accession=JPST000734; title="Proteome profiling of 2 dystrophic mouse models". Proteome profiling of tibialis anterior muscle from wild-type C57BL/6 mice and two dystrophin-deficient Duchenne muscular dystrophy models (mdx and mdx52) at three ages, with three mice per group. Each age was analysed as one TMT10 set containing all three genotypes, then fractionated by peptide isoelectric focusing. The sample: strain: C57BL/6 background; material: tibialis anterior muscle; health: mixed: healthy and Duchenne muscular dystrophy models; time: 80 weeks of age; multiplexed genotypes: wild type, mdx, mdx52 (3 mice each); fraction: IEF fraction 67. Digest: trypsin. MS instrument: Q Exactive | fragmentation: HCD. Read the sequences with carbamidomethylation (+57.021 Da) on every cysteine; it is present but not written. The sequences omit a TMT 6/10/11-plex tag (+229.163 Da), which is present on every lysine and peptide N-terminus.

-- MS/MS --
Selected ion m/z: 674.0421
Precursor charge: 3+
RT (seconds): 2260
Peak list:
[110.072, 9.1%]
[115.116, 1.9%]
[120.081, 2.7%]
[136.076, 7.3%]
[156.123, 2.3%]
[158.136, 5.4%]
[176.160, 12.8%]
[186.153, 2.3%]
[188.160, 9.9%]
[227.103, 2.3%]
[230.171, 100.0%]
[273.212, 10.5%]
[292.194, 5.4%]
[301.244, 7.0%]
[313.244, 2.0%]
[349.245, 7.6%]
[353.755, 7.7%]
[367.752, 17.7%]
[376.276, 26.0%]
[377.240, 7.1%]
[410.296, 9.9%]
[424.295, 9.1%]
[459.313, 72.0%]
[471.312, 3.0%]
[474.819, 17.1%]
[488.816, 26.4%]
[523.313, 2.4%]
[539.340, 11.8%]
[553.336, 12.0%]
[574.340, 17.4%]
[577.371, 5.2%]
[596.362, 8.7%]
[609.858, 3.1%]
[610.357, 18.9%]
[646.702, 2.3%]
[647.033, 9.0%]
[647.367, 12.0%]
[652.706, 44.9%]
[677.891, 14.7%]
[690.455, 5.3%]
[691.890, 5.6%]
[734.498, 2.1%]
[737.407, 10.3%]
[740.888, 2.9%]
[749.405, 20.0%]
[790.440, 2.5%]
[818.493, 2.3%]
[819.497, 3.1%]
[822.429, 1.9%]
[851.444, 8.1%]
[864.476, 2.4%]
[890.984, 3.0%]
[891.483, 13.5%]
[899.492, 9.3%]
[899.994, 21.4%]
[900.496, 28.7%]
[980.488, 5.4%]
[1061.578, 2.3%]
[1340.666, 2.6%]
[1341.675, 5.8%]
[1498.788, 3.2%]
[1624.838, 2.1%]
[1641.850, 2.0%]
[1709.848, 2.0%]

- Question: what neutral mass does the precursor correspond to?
  The expression (m/z − 1.00728) × 3 evaluates to 2019.104 Da.

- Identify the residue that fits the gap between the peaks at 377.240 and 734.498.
  The separation is 357.258, consistent with lysine (K) with a TMT 6/10/11-plex tag at residue mass 357.258.

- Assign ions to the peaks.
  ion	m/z
F immonium	120.081
Y immonium	136.076
tag ion	230.171
a1	349.245
b2^2+	367.752
y1	376.276
b1	377.240
b3^2+	424.295
y2-CH4SO	459.313
b4^2+	488.816
y2	523.313
b5^2+	553.336
y3-CH4SO	574.340
b6^2+	610.357
prec-CH4SO^3+	652.706
b7^2+	691.890
b2	734.498
y4-CH4SO	737.407
b8-NH3^2+	740.888
b8^2+	749.405
y5-CH4SO	851.444
y6-CH4SO	980.488

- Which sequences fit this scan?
  #1 FKLEENYDM[Oxidation]K, probability 99%